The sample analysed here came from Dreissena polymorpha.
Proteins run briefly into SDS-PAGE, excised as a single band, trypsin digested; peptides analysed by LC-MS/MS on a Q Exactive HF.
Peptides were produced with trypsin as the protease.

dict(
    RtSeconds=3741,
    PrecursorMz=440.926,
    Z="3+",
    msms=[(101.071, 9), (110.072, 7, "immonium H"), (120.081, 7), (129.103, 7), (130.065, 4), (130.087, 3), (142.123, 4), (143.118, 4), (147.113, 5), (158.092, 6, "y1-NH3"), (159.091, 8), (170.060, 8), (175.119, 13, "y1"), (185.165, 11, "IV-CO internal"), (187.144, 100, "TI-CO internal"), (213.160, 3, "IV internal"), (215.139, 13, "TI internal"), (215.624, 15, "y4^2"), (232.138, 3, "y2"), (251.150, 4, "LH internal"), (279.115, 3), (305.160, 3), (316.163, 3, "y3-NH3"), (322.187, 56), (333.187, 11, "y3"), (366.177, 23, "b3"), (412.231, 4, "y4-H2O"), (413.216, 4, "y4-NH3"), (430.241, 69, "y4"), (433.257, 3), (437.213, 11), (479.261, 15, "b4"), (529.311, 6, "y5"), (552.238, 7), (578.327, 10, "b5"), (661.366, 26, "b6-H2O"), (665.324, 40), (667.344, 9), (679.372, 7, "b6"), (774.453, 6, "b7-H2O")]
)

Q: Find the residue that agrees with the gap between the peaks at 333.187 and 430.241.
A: Spacing 97.054 -> proline (P), residue mass 97.053.

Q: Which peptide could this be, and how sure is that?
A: DLHIVTIVPTGR
Confidence: 99%

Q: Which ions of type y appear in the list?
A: y1, y2, y3, y4 and y5.